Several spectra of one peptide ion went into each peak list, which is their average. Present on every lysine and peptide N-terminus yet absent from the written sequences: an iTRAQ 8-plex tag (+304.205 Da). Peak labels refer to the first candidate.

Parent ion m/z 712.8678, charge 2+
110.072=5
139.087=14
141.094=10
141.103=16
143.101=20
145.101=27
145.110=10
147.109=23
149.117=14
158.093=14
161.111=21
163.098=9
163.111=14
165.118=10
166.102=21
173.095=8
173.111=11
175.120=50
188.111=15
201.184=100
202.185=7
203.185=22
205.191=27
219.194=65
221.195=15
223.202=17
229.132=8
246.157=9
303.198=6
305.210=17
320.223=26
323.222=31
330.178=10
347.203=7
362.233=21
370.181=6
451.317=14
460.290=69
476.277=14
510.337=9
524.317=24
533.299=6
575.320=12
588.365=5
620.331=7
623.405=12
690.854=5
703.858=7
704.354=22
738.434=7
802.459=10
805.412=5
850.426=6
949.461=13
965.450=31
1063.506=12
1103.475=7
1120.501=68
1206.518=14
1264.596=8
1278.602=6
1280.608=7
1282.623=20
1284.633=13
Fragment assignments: [(175.120, "y1 +R"), (246.157, "y2 +A"), (347.203, "y3 +T"), (460.290, "y4 +L"), (575.320, "y5 +D"), (704.354, "y6 +E"), (805.412, "y7 +T"), (949.461, "y9 +GS"), (1063.506, "y10 +N"), (362.233, "b1 +G"), (476.277, "b2 +N"), (533.299, "b3 +G"), (620.331, "b4 +S"), (850.426, "b6 +TE"), (965.450, "b7 +D"), (158.093, "y1-NH3"), (229.132, "y2-NH3"), (330.178, "y3-NH3"), (703.858, "parent-H2O^2+"), (305.210, "intact tag")]
Peptide: GNGSTEDLTAR [0.99]
PTMs: only the fixed ones; Molecular formula: C50[13C]7H97N18[15N]O23; Calculated mass: 1423.7210 Da; Explained intensity: 30%; Bonds covered: 10 of 10; Protein's organism: Escherichia coli

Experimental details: Sample origin: Escherichia coli. Fragmentation | HCD.